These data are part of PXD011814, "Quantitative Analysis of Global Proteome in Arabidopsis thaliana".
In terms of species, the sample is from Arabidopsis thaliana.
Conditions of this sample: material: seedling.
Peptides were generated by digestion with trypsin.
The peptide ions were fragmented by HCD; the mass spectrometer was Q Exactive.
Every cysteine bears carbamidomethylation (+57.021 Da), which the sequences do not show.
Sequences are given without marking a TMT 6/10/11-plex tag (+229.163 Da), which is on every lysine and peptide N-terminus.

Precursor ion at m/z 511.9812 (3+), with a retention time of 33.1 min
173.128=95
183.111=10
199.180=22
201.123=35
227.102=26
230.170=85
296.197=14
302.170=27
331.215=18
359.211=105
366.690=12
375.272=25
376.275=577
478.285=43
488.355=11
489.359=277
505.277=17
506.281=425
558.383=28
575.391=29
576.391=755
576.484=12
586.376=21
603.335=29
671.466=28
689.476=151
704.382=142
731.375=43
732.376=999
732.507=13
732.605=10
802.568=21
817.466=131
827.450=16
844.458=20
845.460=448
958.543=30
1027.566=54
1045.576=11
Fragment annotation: y1 376.275 | y2 489.359 | y3 576.391 | y4 689.476 | b1 359.211 | b2 506.281 | b3 603.335 | b4 732.376 | b5 845.460 | b6 958.543 | b7 1045.576 | y3-H2O 558.383 | y4-H2O 671.466 | b5-H2O 827.450 | b7-H2O 1027.566 | a1 331.215 | a2 478.285 | a4 704.382 | a5 817.466 | int. LS-CO 173.128 | int. LS-H2O 183.111 | int. LS 201.123 | int. PE 227.102 | cleaved tag 230.170
Peptide: EFPELLSIK (confidence 99%)
PTMs: only the fixed ones
Precursor error: -0.1 ppm
Backbone bonds with an ion: 8 of 8
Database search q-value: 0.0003
Source protein: Trifunctional UDP-glucose 4,6-dehydratase/UDP-4-keto-6-deoxy-D-glucose 3,5-epimerase/UDP-4-keto-L-rhamnose-reductase RHM1 (RHM1, Q9SYM5)
Neutral mass: 1532.922 Da